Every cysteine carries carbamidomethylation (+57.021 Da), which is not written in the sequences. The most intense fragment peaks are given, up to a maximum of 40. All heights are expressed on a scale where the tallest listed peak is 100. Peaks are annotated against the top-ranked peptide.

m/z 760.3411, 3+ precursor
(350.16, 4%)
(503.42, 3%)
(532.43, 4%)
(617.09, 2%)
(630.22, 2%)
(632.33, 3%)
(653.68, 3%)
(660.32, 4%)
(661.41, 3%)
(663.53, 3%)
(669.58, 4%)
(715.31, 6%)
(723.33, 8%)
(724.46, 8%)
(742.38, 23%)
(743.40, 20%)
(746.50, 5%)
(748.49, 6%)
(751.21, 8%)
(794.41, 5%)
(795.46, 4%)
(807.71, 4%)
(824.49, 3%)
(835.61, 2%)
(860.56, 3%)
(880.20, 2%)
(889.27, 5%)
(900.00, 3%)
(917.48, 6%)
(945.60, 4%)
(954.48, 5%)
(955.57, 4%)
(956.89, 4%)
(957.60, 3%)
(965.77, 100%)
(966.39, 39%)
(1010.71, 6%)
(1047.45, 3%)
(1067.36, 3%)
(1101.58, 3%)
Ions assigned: y(5) at 503.42; y(7) at 723.33; y(8) at 794.41; y(9) at 954.48; y(10) at 1101.58; y(15)^2+ at 824.49; y(18)^2+ at 965.77; b(3) at 350.16; b(6) at 632.33; b(10) at 1047.45; b(17)^2+ at 945.60
Top hit: [Formyl]-SAYPGQITSNMFCAGYLEGGK (0.20); or S[Formyl]AYPGQITSNMFCAGYLEGGK (0.15)
Localization is not certain.

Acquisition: organism=Arabidopsis thaliana. The proteins were cleaved with trypsin. Which instrument? LTQ Orbitrap Velos. Fragment masses are of low resolution, good to about 0.5 m/z.